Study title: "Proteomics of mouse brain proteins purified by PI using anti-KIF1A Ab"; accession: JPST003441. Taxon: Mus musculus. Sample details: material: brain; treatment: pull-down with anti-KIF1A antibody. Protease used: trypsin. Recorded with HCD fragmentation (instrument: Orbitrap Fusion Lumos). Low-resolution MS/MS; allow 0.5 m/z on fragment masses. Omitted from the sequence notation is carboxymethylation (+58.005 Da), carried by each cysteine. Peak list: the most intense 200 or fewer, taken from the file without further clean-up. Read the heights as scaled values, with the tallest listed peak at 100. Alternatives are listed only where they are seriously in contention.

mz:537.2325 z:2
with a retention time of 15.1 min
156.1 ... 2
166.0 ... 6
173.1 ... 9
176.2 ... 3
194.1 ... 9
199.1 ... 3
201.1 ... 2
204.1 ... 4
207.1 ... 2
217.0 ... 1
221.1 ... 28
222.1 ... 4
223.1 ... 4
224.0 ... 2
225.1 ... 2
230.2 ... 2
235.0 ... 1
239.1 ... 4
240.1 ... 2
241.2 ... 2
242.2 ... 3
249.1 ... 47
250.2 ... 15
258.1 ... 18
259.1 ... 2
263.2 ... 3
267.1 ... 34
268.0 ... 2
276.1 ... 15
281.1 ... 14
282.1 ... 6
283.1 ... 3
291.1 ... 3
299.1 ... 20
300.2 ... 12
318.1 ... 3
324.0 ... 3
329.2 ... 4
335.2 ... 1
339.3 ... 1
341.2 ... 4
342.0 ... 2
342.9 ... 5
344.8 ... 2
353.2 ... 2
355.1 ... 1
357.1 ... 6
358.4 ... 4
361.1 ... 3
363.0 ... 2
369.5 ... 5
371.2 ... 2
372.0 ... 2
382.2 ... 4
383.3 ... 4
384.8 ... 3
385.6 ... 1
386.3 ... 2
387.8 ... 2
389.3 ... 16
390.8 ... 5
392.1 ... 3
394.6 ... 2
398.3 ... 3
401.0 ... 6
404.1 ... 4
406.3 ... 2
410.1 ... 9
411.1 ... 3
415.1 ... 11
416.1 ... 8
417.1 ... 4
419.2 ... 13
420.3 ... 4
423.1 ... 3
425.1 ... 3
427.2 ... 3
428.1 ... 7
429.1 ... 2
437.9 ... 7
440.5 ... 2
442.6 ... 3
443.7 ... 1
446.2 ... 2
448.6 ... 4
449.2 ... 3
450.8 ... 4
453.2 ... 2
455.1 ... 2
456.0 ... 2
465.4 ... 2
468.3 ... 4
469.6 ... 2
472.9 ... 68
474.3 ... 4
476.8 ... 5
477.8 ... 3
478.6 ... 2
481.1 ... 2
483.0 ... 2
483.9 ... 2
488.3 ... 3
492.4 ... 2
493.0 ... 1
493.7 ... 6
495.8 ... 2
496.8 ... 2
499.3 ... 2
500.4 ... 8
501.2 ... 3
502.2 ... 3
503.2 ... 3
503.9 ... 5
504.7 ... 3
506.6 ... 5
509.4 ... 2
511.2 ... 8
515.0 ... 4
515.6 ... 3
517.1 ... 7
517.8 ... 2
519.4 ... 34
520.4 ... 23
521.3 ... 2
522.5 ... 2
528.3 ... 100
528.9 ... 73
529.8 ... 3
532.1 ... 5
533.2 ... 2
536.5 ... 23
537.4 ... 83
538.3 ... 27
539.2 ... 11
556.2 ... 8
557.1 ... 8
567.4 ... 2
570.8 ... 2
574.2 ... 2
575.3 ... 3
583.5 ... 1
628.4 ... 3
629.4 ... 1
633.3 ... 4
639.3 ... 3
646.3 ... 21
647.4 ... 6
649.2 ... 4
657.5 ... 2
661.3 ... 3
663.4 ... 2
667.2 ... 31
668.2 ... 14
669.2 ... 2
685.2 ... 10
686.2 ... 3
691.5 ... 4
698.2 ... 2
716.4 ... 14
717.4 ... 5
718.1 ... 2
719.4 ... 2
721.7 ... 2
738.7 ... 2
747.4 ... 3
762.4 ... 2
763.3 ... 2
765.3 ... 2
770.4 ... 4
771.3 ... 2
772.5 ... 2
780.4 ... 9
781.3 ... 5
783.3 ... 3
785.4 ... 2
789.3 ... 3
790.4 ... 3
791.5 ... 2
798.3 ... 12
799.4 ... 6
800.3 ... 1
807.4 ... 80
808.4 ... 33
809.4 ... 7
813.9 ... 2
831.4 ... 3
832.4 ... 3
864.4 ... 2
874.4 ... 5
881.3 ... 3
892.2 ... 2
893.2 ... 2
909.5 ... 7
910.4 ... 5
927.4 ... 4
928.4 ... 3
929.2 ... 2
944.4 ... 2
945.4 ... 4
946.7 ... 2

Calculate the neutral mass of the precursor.
Neutral mass: 1072.450 Da; formula: (m/z − 1.00728) × 2.

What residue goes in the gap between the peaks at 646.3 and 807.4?
The distance between the peaks is 161.1, which fits the residue mass of cysteine (C) with carboxymethylation, 161.0.

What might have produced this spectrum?
EHCEQLEK
Match probability: 99%
Other contenders: none

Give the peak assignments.
528.3 → precursor-H2O^2
807.4 → y_6
472.9 → y_7^2
249.1 → b_2-H2O
267.1 → b_2
808.4 → y_6 M+1
667.2 → b_5-H2O
646.3 → y_5
258.1 → y_2-H2O
389.3 → y_3
276.1 → y_2
798.3 → b_6
685.2 → b_5
410.1 → b_3-H2O
780.4 → b_6-H2O
557.1 → b_4
428.1 → b_3
647.4 → y_5 M+1
799.4 → b_6 M+1
239.1 → a_2
789.3 → y_6-H2O
411.1 → b_3-H2O M+1
628.4 → y_5-H2O
686.2 → b_5 M+1
429.1 → b_3 M+1
629.4 → y_5-H2O M+1

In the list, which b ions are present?
b2, b3, b4, b5 and b6.

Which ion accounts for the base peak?
Peak at m/z 528.3, assigned precursor-H2O^2: the whole peptide after loss of water.

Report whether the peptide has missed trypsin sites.
No site was missed.

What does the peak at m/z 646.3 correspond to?
The signal at m/z 646.3 corresponds to y_5, namely the last 5 residues (EQLEK), charge 1+.